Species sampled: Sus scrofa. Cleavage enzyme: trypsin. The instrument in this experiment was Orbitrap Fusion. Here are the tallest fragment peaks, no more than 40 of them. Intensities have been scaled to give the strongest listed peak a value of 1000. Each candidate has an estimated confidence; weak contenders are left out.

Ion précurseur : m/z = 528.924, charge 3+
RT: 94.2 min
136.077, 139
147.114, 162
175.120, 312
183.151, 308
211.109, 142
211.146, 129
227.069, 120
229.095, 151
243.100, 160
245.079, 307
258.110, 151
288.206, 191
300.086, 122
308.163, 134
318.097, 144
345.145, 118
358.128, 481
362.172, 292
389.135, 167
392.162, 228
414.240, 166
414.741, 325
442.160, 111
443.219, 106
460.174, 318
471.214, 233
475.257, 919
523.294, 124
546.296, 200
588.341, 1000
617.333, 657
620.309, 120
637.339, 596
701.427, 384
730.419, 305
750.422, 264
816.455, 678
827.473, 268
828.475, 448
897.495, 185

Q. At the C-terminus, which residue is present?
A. Lysine, written K.

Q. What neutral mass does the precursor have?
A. 1583.750 Da, from (m/z − 1.00728) × 3.

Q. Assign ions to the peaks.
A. {"136.077": "imm Y", "147.114": "y1+", "258.110": "int(DAA)", "300.086": "b3-H2O+", "318.097": "b3+", "345.145": "int(SDAA)", "389.135": "b4+", "392.162": "int(NNY)", "442.160": "b5-H2O+", "460.174": "b5+", "523.294": "y4+", "620.309": "y5-NH3+", "637.339": "y5+", "750.422": "y6+", "897.495": "y7+"}

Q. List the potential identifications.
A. DSDAAVEFINNYVK, 99%